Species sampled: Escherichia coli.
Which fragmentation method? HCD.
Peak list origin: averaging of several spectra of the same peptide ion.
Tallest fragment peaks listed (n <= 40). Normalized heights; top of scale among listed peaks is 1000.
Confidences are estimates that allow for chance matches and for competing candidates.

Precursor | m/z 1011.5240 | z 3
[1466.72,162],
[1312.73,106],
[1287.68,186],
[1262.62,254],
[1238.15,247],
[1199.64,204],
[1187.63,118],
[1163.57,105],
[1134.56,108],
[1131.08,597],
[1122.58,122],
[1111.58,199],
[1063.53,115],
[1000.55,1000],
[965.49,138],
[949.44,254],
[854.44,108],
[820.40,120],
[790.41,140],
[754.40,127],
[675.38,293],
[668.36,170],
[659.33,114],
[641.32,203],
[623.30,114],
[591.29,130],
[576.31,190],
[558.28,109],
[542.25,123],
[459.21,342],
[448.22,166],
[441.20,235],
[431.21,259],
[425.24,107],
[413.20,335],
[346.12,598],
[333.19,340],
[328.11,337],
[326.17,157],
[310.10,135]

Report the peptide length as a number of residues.
Number of residues: 27.

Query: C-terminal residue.
Lysine, K.

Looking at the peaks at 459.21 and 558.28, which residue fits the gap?
A gap of 99.07 fits valine (V), residue mass 99.07.

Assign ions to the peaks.
333.19,y2
448.22,y3
576.31,y4
675.38,y5
790.41,y6
1000.55,y8
1199.64,y10
1312.73,y11
1131.08,y20^2
1187.63,y21^2
1238.15,y22^2
1287.68,y23^2
346.12,b3
459.21,b4
558.28,b5
659.33,b6
1111.58,y9-NH3
1122.58,y20-NH3^2
328.11,b3-H2O
441.20,b4-H2O
641.32,b6-H2O
754.40,b7-H2O
431.21,a4
326.17,int. PLD
425.24,int. PLDV
591.29,int. PIQHD
668.36,int. PLDVKD

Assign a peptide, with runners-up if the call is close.
ETDIVTLPIQHDSAAELAQPLDVKDWK
Match probability: 99%

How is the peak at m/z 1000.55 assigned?
That peak, m/z 1000.55, is y8: the last 8 residues (PLDVKDWK), charge 1+.